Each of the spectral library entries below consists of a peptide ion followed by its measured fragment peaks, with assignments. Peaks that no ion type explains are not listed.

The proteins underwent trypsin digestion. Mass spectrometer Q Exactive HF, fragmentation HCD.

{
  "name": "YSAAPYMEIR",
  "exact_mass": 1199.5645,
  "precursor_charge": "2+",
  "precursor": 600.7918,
  "ms2": [[136.076,1.00,"imm Y"],[159.076,0.10,"int. SA"],[169.097,0.06,"int. AP"],[175.119,0.25,"y1"],[223.108,0.20,"a2"],[233.092,0.33,"b2-18"],[233.129,0.06,"int. PY-28"],[251.103,0.15,"b2"],[261.123,0.07,"int. PY"],[288.204,0.13,"y2"],[304.129,0.51,"b3-18"],[322.140,0.18,"b3"],[548.286,0.09,"y4"],[711.349,0.08,"y5"],[808.403,0.77,"y6"],[879.442,0.12,"y7"],[950.478,0.17,"y8"],[1037.506,0.09,"y9"]]
}
ID confidence: 99%

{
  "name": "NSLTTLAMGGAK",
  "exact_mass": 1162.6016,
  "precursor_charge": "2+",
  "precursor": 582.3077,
  "ms2": [[101.071,0.05,"int. GA-28"],[115.051,0.14,"int. GG"],[129.066,0.18,"int. GA"],[129.103,0.29,"y1-18"],[130.086,0.13,"y1-17"],[147.113,0.31,"y1"],[174.088,0.74,"a2"],[184.072,0.19,"b2-18"],[187.144,0.06,"int. LT-28"],[201.123,0.16,"y2-17"],[202.082,0.71,"b2"],[215.139,0.20,"int. LT"],[218.150,0.05,"y2"],[275.171,0.17,"y3"],[284.160,0.06,"int. SLT-18"],[286.176,0.05,"int. TLA"],[297.156,0.29,"b3-18"],[298.140,0.15,"b3-17"],[302.170,0.06,"int. SLT"],[315.166,0.50,"b3"],[332.193,0.37,"y4"],[463.233,0.42,"y5"],[534.271,0.62,"y6"],[647.355,0.44,"y7"],[748.403,0.57,"y8"],[831.436,0.04,"y9-18"],[849.451,1.00,"y9"],[962.541,0.27,"y10"]]
}
ID confidence: 99%

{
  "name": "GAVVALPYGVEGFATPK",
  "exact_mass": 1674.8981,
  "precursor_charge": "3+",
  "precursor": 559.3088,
  "ms2": [[101.071,0.23,"a2"],[102.056,0.22,"imm E"],[120.081,0.91,"imm F"],[129.066,0.09,"b2"],[129.102,0.63,"y1-18"],[130.087,0.22,"y1-17"],[136.076,1.00,"imm Y"],[143.118,0.24,"int. AV-28"],[147.113,0.39,"y1"],[155.082,0.07,"int. AT-18"],[171.113,0.13,"int. AV"],[173.092,0.10,"int. AT"],[183.149,0.25,"int. LP-28"],[201.124,0.06,"int. VE-28"],[211.144,0.08,"int. LP"],[228.134,0.43,"b3"],[229.118,0.08,"int. VE"],[233.128,0.26,"int. PY-28"],[244.166,0.52,"y2"],[261.123,0.08,"int. PY"],[270.182,0.08,"int. AVV"],[318.145,0.13,"int. PYG"],[327.202,0.11,"b4"],[345.214,0.07,"y3"],[398.239,0.12,"b5"],[417.214,0.07,"int. PYGV"],[511.324,0.08,"b6"],[620.339,0.23,"y6"],[749.383,0.23,"y7"],[905.474,0.13,"y9"]]
}
ID confidence: 99%

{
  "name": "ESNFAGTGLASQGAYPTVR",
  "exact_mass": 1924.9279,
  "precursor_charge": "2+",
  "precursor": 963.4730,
  "ms2": [[120.081,0.42,"imm F"],[175.119,0.16,"y1"],[217.082,0.11,"b2"],[234.124,0.11,"int. NF-28"],[262.120,0.11,"int. NF"],[313.114,0.47,"b3-18"],[331.125,0.17,"b3"],[460.184,0.32,"b4-18"],[472.289,1.00,"y4"],[478.193,0.09,"b4"],[549.231,0.13,"b5"],[635.349,0.16,"y5"],[746.309,0.11,"b8-18"],[763.407,0.32,"y7"],[978.499,0.41,"y9"],[1049.538,0.72,"y10"],[1219.638,0.54,"y12"],[1377.708,0.38,"y14"],[1448.760,0.12,"y15"]]
}
ID confidence: 99%

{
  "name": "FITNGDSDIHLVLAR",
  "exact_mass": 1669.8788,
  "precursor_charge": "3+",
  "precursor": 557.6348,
  "ms2": [[110.072,0.21,"imm H"],[120.081,1.00,"imm F"],[172.072,0.04,"int. NG"],[175.119,0.17,"y1"],[185.165,0.06,"int. LV-28"],[187.144,0.44,"int. IT-28"],[213.160,0.02,"int. LV"],[215.139,0.19,"int. IT"],[216.098,0.08,"int. TN"],[233.165,0.72,"a2"],[246.156,0.07,"y2"],[251.151,0.06,"int. IH"],[261.160,0.16,"b2"],[354.728,0.02,"y6^2"],[359.240,0.12,"y3"],[362.208,0.02,"b3"],[375.113,0.02,"int. GDSD"],[458.309,0.17,"y4"],[571.393,0.22,"y5"],[708.453,0.24,"y6"],[821.542,0.04,"y7"],[936.562,0.05,"y8"],[1023.593,0.06,"y9"],[1138.612,0.02,"y10"],[1195.642,0.06,"y11"]]
}
ID confidence: 99%

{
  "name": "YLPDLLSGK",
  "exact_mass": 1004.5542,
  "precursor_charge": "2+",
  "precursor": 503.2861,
  "ms2": [[129.102,0.07,"y1-18"],[130.086,0.04,"y1-17"],[136.076,1.00,"imm Y"],[147.113,0.05,"y1"],[173.129,0.02,"int. LS-28"],[185.092,0.04,"int. PD-28"],[201.123,0.01,"int. LS"],[204.134,0.05,"y2"],[213.087,0.13,"int. PD"],[249.160,0.68,"a2"],[277.155,0.08,"b2"],[291.166,0.14,"y3"],[326.171,0.18,"int. LPD"],[404.250,0.08,"y4"],[439.255,0.05,"int. LPDL"],[517.335,0.13,"y5"],[526.287,0.03,"int. PDLLS"],[632.361,0.10,"y6"],[711.405,0.02,"y7-18"],[729.415,0.47,"y7"]]
}
ID confidence: 99%